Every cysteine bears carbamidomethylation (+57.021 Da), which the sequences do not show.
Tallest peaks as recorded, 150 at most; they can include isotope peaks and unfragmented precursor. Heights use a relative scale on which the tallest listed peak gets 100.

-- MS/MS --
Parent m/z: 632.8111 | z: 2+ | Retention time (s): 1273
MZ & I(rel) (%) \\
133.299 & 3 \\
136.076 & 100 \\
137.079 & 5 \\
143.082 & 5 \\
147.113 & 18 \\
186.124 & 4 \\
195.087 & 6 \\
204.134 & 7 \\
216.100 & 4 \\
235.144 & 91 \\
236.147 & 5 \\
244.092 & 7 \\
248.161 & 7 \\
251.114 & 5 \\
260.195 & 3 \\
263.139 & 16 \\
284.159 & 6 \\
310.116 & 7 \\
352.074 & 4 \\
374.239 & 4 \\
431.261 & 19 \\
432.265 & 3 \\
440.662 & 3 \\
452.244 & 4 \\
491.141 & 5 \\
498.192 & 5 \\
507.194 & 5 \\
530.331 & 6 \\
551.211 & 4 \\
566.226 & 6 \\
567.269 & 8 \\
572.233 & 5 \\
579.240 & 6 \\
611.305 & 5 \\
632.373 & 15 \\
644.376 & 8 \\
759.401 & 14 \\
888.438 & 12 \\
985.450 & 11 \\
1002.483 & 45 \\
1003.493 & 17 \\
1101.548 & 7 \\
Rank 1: YVNEDNVGNLK, probability 99%
Modified residues: none | Mass error: -1.5 ppm | Share of listed intensity explained: 76% | Cleavages seen: 10 of 10 | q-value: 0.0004 | Measured neutral mass: 1263.608 Da | Stretches of unproven order: none
Annotated peaks:
* 147.11 = y1+
* 260.20 = y2+
* 374.24 = y3+
* 431.26 = y4+
* 530.33 = y5+
* 644.38 = y6+
* 759.40 = y7+
* 888.44 = y8+
* 1002.48 = y9+
* 1101.55 = y10+
* 263.14 = b2+
* 985.45 = y9-NH3+
* 235.14 = a2+
* 216.10 = internal NE-CO
* 244.09 = internal NE
* 136.08 = immonium Y
* 137.08 = immonium Y isotope
* 236.15 = a2+ isotope
* 432.27 = y4+ isotope
* 1003.49 = y9+ isotope

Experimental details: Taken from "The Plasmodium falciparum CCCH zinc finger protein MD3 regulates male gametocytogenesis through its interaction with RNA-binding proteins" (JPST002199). The sample: organism: Plasmodium falciparum. The proteins underwent trypsin digestion. Ions fragmented via HCD.